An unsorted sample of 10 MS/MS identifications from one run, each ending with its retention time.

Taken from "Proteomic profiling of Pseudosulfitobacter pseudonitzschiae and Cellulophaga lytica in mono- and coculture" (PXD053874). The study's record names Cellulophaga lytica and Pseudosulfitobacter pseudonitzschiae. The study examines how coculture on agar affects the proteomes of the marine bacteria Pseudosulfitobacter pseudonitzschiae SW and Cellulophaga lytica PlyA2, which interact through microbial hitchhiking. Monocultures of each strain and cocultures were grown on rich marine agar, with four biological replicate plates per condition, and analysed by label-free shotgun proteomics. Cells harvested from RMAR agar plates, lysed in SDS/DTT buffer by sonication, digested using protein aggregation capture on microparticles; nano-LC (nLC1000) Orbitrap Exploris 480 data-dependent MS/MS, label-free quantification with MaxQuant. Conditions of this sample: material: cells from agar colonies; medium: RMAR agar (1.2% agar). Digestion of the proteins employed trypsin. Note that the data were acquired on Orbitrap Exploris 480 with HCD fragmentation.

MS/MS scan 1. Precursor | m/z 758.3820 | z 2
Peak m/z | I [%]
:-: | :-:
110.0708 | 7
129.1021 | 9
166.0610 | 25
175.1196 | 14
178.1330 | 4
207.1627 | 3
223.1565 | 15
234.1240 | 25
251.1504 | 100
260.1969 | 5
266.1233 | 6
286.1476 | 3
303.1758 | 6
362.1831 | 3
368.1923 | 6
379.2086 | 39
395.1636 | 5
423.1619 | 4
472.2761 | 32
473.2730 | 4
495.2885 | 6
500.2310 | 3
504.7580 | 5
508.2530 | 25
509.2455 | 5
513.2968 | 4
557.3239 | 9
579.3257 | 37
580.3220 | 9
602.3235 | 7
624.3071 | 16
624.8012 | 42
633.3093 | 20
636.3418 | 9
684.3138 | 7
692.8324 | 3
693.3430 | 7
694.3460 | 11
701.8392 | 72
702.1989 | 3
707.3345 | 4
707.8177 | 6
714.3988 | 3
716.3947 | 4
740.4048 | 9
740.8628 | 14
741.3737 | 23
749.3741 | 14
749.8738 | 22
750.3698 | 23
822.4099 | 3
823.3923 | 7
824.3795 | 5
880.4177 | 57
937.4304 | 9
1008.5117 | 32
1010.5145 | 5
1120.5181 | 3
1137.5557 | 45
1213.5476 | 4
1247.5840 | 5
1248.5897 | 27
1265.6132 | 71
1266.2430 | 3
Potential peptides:
* LHQEKGEDYIQR | 0.99
Interpreted peaks:
110.07  immonium H
175.12  y1
223.16  a2
251.15  b2
266.12  int(HQ)
286.15  y2-NH3
303.18  y2
362.18  b3-NH3
379.21  b3
504.76  y8++
508.25  b4
579.33  y4
624.31  y10-H2O++
624.80  y10-NH3++
633.31  y10++
636.34  b5
692.83  y11-H2O++
694.35  y5
701.84  y11++
749.37  precursor-H2O++
749.87  precursor-NH3++
750.37  precursor-NH3++ M+1
822.41  b7
823.39  y6
880.42  y7
937.43  b8
1008.51  y8
1120.52  y9-NH3
1137.56  y9
1248.59  y10-NH3
1265.61  y10
tR = 10.6 min

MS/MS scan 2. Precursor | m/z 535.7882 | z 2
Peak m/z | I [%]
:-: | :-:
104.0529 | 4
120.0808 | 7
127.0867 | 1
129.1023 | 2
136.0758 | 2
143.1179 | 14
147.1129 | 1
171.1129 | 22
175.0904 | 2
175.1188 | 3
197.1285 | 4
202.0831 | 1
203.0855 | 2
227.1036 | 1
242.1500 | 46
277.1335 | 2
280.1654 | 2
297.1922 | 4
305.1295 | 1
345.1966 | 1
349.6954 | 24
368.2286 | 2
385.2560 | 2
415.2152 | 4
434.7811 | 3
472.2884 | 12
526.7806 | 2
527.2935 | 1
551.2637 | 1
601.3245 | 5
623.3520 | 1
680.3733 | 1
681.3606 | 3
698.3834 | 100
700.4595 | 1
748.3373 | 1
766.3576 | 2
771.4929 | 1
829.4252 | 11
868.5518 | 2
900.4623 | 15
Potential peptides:
* GLAMPESPIR | 0.99
Interpreted peaks:
104.05  immonium M
143.12  a2
171.11  b2
175.09  int(AM-CO)
175.12  y1
203.09  int(AM)
227.10  int(PE)
242.15  b3
349.70  y6++
368.23  y3-NH3
385.26  y3
415.22  y7++
472.29  y4
526.78  precursor-H2O++
601.32  y5
680.37  y6-H2O
681.36  y6-NH3
698.38  y6
829.43  y7
900.46  y8
tR = 27.3 min

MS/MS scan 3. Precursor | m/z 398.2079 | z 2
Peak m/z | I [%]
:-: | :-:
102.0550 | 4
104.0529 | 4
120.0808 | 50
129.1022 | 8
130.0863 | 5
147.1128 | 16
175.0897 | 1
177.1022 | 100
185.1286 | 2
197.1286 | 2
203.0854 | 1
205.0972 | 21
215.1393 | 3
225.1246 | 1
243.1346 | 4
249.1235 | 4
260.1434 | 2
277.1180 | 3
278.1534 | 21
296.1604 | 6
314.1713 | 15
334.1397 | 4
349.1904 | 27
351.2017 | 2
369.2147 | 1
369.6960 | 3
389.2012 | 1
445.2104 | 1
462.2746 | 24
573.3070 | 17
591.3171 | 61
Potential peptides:
* GFEIAMK | 0.99
Interpreted peaks:
102.06  immonium E
104.05  immonium M
120.08  immonium F
129.10  y1-H2O
130.09  y1-NH3
147.11  y1
175.09  int(AM-CO)
177.10  a2
185.13  int(IA)
203.09  int(AM)
205.10  b2
215.14  int(EI-CO)
225.12  int(EI-H2O)
243.13  int(EI)
249.12  int(FE-CO)
260.14  y2-H2O
277.12  int(FE)
278.15  y2
296.16  y5++
314.17  int(EIA)
334.14  b3
349.19  y3
369.70  y6++
389.20  precursor-H2O++
445.21  int(EIAM)
462.27  y4
573.31  y5-H2O
591.32  y5
tR = 26.2 min

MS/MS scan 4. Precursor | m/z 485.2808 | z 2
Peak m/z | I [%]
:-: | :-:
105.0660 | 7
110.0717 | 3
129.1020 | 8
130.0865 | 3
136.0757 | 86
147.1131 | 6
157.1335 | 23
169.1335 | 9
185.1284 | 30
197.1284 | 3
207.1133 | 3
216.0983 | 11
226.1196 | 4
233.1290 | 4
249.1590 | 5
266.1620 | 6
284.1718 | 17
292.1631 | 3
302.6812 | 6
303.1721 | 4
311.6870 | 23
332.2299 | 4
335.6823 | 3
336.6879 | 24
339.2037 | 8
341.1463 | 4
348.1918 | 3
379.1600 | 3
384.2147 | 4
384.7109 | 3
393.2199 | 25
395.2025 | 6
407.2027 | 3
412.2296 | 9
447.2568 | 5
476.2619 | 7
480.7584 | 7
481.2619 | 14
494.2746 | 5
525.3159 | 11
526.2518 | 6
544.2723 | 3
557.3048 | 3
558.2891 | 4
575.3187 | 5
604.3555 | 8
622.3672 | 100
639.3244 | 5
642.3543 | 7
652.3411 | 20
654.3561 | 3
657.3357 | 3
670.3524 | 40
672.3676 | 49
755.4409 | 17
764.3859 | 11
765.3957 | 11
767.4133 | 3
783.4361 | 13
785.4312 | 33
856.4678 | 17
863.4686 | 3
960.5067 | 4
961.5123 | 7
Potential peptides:
* LAYPIQHK | 0.99
Interpreted peaks:
110.07  immonium H
129.10  y1-H2O
130.09  y1-NH3
136.08  immonium Y
147.11  y1
157.13  a2
185.13  b2
266.16  y2-H2O
284.17  y2
303.17  y5-NH3++
311.69  y5++
339.20  int(PIQ)
348.19  b3
393.22  y6++
395.20  y3-NH3
412.23  y3
476.26  int(PIQH)
525.32  y4
622.37  y5
785.43  y6
856.47  y7
Likely co-fragmented peptide: SRELPSLPQDGKK, charge 3, m/z 485.60; its peaks: y3 332.23, y4 447.26, y5 575.32, b6 670.35, y6 672.37, b7 783.44
tR = 14.6 min

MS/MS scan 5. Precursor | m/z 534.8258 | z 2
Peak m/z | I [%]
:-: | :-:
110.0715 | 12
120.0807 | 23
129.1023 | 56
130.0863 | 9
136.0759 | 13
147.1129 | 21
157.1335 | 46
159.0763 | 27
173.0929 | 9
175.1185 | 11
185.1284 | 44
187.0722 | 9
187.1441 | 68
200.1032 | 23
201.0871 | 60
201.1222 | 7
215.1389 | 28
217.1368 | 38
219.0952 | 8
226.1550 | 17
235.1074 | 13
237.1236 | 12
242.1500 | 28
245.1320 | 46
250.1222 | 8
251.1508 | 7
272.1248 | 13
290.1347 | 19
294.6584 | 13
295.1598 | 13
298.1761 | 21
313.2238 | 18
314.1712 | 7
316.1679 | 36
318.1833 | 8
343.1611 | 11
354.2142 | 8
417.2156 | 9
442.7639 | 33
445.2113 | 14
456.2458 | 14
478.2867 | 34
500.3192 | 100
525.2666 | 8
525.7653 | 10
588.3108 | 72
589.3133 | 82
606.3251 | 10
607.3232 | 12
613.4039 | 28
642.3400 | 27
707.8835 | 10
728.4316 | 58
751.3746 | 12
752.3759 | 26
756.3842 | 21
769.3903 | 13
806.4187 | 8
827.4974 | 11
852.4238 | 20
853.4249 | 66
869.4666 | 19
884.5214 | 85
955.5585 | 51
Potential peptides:
* IAGVDIPKQK | 0.99
Interpreted peaks:
129.10  y1-H2O
130.09  y1-NH3
147.11  y1
157.13  a2
185.13  b2
242.15  b3
272.12  int(GVD)
343.16  int(AGVD)
354.21  int(PKQ)
442.76  y8++
456.25  b5
478.29  y9++
500.32  y4
613.40  y5
728.43  y6
827.50  y7
884.52  y8
955.56  y9
tR = 16.4 min

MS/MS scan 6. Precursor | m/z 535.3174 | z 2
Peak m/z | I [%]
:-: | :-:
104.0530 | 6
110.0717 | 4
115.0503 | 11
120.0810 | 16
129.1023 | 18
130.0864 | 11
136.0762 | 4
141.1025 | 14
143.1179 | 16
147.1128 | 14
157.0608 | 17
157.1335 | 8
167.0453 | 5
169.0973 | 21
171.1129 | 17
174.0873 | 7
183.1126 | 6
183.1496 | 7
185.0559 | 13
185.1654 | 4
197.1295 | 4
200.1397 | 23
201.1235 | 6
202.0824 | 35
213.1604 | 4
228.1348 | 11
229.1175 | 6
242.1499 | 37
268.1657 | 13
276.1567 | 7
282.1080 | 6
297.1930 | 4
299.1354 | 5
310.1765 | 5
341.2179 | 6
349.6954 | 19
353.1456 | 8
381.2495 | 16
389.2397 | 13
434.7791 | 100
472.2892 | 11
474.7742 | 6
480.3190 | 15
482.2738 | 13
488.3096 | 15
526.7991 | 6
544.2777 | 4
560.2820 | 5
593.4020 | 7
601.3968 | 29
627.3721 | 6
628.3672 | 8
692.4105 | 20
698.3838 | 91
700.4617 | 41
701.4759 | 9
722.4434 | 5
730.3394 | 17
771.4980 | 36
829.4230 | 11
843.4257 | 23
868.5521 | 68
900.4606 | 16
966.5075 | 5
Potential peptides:
* SNPAVLVLEK | 0.99
Interpreted peaks:
129.10  y1-H2O
130.09  y1-NH3
141.10  int(PA-CO)
147.11  y1
169.10  int(PA)
174.09  a2
185.06  b2-NH3
185.17  int(VL-CO)
202.08  b2
213.16  int(VL)
268.17  int(PAV)
276.16  y2
282.11  b3-NH3
299.14  b3
353.15  b4-NH3
381.25  int(PAVL)
389.24  y3
434.78  y8++
480.32  int(PAVLV)
488.31  y4
526.80  precursor-NH3++
593.40  int(PAVLVL)
601.40  y5
700.46  y6
771.50  y7
868.55  y8
Likely co-fragmented peptide: GLAMPESPIR, charge 2, m/z 535.79; its peaks: b2 171.11, b3 242.15, y4 472.29, y6 698.38, y7 829.42, y8 900.46
tR = 27.4 min

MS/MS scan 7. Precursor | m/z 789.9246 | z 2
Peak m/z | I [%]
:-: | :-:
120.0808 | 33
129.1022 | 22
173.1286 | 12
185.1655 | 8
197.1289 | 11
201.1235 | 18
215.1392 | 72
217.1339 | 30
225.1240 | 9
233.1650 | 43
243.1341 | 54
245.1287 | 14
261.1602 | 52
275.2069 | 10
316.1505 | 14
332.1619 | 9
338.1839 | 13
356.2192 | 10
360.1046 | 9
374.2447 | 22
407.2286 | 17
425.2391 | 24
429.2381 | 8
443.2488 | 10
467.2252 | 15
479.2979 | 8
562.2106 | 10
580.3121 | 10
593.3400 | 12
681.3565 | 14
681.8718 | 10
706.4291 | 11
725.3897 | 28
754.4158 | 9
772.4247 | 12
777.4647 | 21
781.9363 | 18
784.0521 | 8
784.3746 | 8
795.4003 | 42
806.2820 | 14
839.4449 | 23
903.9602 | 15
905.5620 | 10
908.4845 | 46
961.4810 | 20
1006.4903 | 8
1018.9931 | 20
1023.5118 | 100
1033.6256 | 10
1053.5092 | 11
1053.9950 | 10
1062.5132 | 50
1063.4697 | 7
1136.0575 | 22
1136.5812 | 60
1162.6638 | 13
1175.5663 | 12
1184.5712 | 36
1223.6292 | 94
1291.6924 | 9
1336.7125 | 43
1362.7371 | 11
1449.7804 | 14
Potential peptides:
* EILSLDLNTLEYR | 0.99
Interpreted peaks:
173.13  int(LS-CO)
201.12  int(LS)
215.14  a2
225.12  b2-H2O
243.13  b2
316.15  int(SLD)
338.18  y2
356.22  b3
425.24  b4-H2O
429.24  int(LSLD)
443.25  b4
467.23  y3
580.31  y4
681.36  y5
795.40  y6
908.48  y7
1006.49  y8-NH3
1023.51  y8
1223.63  y10
1336.71  y11
tR = 40.6 min

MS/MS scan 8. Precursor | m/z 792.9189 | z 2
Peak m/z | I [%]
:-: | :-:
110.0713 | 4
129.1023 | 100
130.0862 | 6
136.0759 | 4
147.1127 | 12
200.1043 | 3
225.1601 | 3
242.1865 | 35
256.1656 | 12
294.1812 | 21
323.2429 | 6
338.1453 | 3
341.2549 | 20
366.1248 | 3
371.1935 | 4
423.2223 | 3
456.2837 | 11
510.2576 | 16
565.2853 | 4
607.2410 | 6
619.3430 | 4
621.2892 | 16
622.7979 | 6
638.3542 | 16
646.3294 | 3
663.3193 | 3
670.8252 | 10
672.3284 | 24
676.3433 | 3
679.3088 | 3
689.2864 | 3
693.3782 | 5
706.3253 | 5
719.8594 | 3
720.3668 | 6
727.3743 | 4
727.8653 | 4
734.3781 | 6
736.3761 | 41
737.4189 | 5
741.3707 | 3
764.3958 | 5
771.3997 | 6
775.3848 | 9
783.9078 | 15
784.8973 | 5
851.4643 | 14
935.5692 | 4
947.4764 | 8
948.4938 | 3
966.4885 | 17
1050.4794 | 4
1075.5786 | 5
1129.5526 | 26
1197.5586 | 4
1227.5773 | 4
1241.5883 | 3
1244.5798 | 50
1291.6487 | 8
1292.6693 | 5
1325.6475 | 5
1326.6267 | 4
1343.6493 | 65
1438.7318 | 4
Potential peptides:
* LKVDYDNVKSEFK | 0.99
Interpreted peaks:
129.10  y1-H2O
130.09  y1-NH3
136.08  immonium Y
147.11  y1
225.16  b2-NH3
242.19  b2
294.18  y2
323.24  b3-H2O
341.25  b3
423.22  y3
456.28  b4
510.26  y4
565.29  y9++
619.34  b5
622.80  y10++
638.35  y5
646.33  b11++
663.32  y11-H2O++
672.33  y11++
719.86  b12++
727.37  y12-H2O++
727.87  y12-NH3++
734.38  b6
736.38  y12++
737.42  y6
783.91  precursor-H2O++
851.46  y7
947.48  b8
966.49  y8
1075.58  b9
1129.55  y9
1244.58  y10
1291.65  b11
1325.65  y11-H2O
1326.63  y11-NH3
1343.65  y11
1438.73  b12
tR = 22.7 min

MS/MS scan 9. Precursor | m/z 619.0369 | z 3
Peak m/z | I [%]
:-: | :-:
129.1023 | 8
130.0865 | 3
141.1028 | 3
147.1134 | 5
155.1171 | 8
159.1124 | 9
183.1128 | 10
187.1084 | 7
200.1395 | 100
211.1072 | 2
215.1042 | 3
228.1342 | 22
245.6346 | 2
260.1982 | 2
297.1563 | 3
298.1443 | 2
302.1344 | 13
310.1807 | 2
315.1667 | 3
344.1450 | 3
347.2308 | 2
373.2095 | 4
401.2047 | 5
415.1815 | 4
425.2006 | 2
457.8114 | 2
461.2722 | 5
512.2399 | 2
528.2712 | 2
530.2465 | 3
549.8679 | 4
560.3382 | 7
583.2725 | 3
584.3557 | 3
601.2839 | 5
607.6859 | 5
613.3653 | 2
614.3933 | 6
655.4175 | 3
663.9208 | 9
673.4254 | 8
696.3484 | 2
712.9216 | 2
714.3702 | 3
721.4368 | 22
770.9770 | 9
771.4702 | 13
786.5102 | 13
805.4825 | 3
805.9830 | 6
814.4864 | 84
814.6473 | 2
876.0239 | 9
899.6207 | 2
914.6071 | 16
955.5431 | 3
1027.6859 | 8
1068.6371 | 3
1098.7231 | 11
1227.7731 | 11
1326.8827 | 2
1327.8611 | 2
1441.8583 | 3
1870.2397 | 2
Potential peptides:
* NISVDVEAIKLIVNSLK | 0.99
Interpreted peaks:
129.10  y1-H2O
130.09  y1-NH3
147.11  y1
159.11  int(SV-CO)
187.11  int(SV)
200.14  a2
211.11  b2-NH3
215.10  int(VD)
228.13  b2
260.20  y2
297.16  b3-H2O
298.14  b3-NH3
302.13  int(SVD)
315.17  b3
344.15  int(DVE)
347.23  y3
401.20  int(SVDV)
415.18  int(DVEA)
457.81  y8++
461.27  y4
512.24  b5-NH3
549.87  y10++
560.34  y5
613.37  precursor-NH3+++
614.39  y11++
655.42  y6-H2O
663.92  y12++
673.43  y6
712.92  y13-NH3++
721.44  y13++
770.98  y14++
786.51  y7
805.48  y15-H2O++
805.98  y15-NH3++
814.49  y15++
914.61  y8
1027.69  y9
1098.72  y10
1227.77  y11
1441.86  y13
tR = 53.2 min

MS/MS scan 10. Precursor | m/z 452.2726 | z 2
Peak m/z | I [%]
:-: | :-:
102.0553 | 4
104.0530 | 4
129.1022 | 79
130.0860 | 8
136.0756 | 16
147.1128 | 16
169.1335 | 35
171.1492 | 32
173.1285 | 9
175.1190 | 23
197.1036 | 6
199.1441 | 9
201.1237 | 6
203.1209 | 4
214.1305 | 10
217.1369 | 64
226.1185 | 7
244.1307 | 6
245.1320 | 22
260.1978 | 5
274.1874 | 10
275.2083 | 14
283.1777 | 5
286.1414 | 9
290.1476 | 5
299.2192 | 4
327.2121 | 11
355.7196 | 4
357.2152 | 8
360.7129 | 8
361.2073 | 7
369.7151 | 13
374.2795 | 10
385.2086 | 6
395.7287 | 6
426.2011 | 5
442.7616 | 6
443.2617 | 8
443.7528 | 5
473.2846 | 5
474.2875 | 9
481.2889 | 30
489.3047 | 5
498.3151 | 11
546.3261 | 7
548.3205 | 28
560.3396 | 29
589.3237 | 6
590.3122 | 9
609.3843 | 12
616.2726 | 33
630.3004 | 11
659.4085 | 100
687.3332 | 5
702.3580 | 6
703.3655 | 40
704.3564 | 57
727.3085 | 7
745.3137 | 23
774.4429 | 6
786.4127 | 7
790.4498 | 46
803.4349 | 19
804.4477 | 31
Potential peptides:
* IMVADVKK | 0.99
Interpreted peaks:
104.05  immonium M
129.10  y1-H2O
130.09  y1-NH3
147.11  y1
217.14  a2
245.13  b2
275.21  y2
286.14  int(VAD)
374.28  y3
385.21  int(VADV)
395.73  y7++
443.26  precursor-H2O++
443.75  precursor-NH3++
489.30  y4
560.34  y5
659.41  y6
790.45  y7
Likely co-fragmented peptide: GRIPGKEYYDR, charge 3, m/z 451.90; its peaks: y1 175.12, b2 214.13, y2 290.15, b3 327.21, b5 481.29, b6 609.38, y4 616.27, y5 745.31
tR = 11.9 min